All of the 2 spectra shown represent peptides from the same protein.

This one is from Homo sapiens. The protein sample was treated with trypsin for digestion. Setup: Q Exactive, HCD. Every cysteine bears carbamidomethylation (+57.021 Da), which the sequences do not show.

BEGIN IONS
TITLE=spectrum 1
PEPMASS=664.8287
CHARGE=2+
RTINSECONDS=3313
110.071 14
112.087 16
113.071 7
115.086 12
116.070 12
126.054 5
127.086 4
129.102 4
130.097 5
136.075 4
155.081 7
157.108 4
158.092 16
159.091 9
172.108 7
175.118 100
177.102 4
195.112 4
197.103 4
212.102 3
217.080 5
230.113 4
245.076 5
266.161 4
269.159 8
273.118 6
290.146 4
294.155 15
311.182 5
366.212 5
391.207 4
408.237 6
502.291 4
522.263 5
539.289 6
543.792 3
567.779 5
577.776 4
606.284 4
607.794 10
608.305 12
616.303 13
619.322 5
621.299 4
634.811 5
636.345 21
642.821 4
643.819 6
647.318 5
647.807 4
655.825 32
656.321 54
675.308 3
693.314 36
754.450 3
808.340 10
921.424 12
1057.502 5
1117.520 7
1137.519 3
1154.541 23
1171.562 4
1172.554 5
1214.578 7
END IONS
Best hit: PPGRLDSSTQDR, 99%
Peak annotations:
- 175.118: y1
- 656.321: parent-NH3 2+
- 693.314: y6
- 655.825: parent-H2O 2+
- 1154.541: b11
- 636.345: b6
- 112.087: imm. R-NH3
- 158.092: y1-NH3
- 616.303: y11 2+
- 921.424: y8
- 607.794: y11-NH3 2+
- 808.340: y7
- 155.081: int(PG)
- 1214.578: y11-NH3
- 1117.520: y10-NH3
- 408.237: b4
- 539.289: int(PGRLD)
- 273.118: y2-NH3
- 619.322: b6-NH3
- 567.779: y10 2+
- 311.182: int(PGR)
- 127.086: int(PG-CO)
- 177.102: b2-H2O
- 606.284: y5
- 230.113: int(TQ)
- 290.146: y2
- 157.108: y1-H2O
- 391.207: b4-NH3
- 195.112: b2
- 577.776: b11 2+
- 675.308: y6-H2O
- 1137.519: b11-NH3
- 212.102: int(TQ-H2O)

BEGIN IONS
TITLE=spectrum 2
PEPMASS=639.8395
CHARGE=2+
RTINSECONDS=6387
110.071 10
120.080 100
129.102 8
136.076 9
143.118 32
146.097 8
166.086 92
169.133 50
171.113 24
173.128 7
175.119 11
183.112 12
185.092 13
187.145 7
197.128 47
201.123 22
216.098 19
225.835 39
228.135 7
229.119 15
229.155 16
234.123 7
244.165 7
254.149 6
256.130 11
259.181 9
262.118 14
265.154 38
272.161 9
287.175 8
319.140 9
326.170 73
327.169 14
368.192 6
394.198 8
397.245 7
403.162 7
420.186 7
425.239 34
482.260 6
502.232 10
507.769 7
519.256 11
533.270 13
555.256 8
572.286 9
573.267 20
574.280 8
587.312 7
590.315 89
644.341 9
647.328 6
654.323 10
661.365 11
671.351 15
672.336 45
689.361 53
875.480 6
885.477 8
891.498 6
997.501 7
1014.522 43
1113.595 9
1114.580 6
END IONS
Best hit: AVTNFGVPVEVF, 99%
Peak annotations:
- 120.080: imm. F
- 166.086: y1
- 590.315: y5
- 326.170: int(PVE)
- 689.361: b7
- 169.133: int(VP-CO)
- 197.128: int(VP)
- 672.336: b7-NH3
- 1014.522: b10
- 265.154: y2
- 425.239: int(VPVE)
- 143.118: a2
- 171.113: b2
- 201.123: int(VT)
- 573.267: b6-NH3
- 216.098: int(TN)
- 229.119: int(VE)
- 671.351: b7-H2O
- 262.118: int(NF)
- 533.270: b5
- 183.112: int(VT-H2O)
- 661.365: a7
- 272.161: b3
- 572.286: b6-H2O
- 1113.595: b11
- 319.140: int(NFG)
- 885.477: b9
- 394.198: y3
- 244.165: a3
- 173.128: int(VT-CO)
- 420.186: int(TNFG)
- 997.501: b10-NH3
- 234.123: int(NF-CO)
- 254.149: b3-H2O
- 368.192: b4-H2O

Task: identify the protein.
Bromodomain-containing protein 7 (BRD7, Q9NPI1).

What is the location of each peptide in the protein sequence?
PPGRLDSSTQDR (506-517), AVTNFGVPVEVF (523-534).

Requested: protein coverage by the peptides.
24 of the 651 residues, or 4%.